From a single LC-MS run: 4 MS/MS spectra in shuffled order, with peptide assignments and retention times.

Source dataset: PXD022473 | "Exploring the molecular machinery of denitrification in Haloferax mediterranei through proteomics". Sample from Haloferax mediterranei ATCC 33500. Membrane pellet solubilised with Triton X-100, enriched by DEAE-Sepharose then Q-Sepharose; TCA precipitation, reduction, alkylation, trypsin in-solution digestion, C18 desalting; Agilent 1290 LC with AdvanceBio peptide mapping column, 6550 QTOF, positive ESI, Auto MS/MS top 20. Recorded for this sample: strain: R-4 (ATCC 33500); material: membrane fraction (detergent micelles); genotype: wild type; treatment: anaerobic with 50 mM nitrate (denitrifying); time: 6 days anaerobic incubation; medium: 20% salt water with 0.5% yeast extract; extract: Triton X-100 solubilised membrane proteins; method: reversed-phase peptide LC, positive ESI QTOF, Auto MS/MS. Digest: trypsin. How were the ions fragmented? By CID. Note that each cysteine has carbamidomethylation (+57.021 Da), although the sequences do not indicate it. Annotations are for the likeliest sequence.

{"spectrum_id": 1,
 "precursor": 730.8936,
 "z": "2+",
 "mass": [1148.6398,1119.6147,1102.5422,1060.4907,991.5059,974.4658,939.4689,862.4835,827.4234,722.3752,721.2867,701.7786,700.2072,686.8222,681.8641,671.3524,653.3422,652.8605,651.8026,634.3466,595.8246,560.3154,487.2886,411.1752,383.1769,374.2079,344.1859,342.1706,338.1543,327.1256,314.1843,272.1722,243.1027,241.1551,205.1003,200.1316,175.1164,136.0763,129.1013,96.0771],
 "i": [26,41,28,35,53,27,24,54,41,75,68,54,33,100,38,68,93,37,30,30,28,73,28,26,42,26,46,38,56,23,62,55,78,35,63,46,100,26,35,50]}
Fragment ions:
175.1164  y1
487.2886  y4
862.4835  y7
991.5059  y8
1119.6147  y9
560.3154  y9^2+
595.8246  y10^2+
652.8605  y11^2+
342.1706  b4
827.4234  b8
1102.5422  b10
129.1013  a2
722.3752  precursor-NH3^2+
Putative peptide: VGNAKEEVFQALR
Probability: 99%
RT (min): 52.6

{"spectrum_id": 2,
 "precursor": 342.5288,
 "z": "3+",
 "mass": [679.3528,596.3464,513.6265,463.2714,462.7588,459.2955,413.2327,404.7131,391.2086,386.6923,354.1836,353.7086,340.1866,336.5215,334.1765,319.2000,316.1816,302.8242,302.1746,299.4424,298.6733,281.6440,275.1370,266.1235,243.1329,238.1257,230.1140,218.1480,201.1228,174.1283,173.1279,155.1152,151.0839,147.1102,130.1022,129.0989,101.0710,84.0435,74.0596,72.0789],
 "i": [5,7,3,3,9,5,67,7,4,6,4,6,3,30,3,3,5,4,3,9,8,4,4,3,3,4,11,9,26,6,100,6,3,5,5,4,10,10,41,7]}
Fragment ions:
147.1102  y1
74.0596  y1^2+
218.1480  y2
459.2955  y4
596.3464  y5
298.6733  y5^2+
413.2327  y7^2+
462.7588  y8^2+
201.1228  b2
302.1746  b3
404.7131  b7^2+
275.1370  b5-H2O^2+
173.1279  a2
336.5215  precursor-H2O^3+
230.1140  internal TQ
238.1257  internal QH-CO
266.1235  internal QH
72.0789  imm. V
84.0435  imm. Q-NH3
101.0710  imm. Q
Putative peptide: TVTQHQLAK
Probability: 99%
RT (min): 10.2

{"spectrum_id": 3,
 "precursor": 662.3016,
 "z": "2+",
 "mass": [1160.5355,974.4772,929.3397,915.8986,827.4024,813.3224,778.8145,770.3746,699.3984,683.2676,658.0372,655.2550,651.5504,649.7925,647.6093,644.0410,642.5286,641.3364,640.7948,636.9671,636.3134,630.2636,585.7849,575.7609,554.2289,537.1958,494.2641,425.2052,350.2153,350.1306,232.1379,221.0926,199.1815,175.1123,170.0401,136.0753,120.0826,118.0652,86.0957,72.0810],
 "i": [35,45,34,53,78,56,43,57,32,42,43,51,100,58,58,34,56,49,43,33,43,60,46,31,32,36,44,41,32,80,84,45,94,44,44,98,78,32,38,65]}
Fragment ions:
232.1379  y2
494.2641  y4
641.3364  y5
770.3746  y6
827.4024  y7
974.4772  y8
1160.5355  y10
221.0926  b2
350.1306  b3
554.2289  b5
683.2676  b6
72.0810  imm. V
120.0826  imm. F
136.0753  imm. Y
Putative peptide: YGEFGEFYVGR
Probability: 99%
RT (min): 67.9

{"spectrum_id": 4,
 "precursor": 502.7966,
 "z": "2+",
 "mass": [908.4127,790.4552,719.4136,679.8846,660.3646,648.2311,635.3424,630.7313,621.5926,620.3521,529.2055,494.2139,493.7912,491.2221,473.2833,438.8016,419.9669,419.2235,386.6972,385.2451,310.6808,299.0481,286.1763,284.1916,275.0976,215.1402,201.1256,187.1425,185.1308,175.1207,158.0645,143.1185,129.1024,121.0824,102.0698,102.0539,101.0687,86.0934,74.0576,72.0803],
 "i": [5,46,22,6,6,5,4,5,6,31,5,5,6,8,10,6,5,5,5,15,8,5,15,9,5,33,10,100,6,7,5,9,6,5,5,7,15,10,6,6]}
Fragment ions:
175.1207  y1
473.2833  y4
620.3521  y5
310.6808  y5^2+
719.4136  y6
790.4552  y7
215.1402  b2
286.1763  b3
385.2451  b4
187.1425  a2
493.7912  precursor-H2O^2+
72.0803  imm. V
86.0934  imm. L/I
Putative peptide: TIAVFNAIR
Probability: 99%
RT (min): 66.8